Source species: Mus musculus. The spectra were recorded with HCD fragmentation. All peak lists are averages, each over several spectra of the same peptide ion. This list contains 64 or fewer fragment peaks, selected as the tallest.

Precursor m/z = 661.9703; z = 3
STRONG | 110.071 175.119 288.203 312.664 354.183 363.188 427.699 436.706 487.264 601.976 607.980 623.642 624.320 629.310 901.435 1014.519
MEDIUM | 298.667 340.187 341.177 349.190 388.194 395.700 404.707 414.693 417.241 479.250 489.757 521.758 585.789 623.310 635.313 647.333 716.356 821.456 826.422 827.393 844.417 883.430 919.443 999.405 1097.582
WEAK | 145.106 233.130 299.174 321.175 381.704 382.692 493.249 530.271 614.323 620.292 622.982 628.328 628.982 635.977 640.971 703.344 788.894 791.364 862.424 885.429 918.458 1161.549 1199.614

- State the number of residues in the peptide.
  15 residues long.

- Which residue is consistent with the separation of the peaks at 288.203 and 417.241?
  The separation is 129.038, consistent with glutamate (E) at residue mass 129.043.

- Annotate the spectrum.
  [(175.119, "y1"), (288.203, "y2"), (417.241, "y3"), (647.333, "y5"), (999.405, "y8"), (388.194, "b2"), (487.264, "b3"), (624.320, "b4"), (312.664, "b4^2+"), (363.188, "b5^2+"), (436.706, "b6^2+"), (493.249, "b7^2+"), (521.758, "b8^2+"), (585.789, "b9^2+"), (716.356, "y6-H3PO4"), (844.417, "y7-H3PO4"), (901.435, "y8-H3PO4"), (1014.519, "y9-H3PO4"), (1161.549, "y10-H3PO4"), (354.183, "b5-H2O^2+"), (427.699, "b6-H2O^2+"), (620.292, "b10-H3PO4^2+"), (629.310, "precursor-H3PO4^3+"), (299.174, "internal LGQ"), (110.071, "imm(H)"), (145.106, "tag ion")]

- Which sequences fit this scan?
  (itraq4)-NEVHTM(ox)LGQS(ph)TEEIR, 95%

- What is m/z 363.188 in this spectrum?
  The peak at m/z 363.188 belongs to b5^2+, i.e. the first 5 residues (NEVHT), charge 2+.

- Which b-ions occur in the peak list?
  b2, b3, b4, b5, b6, b7, b8 and b9.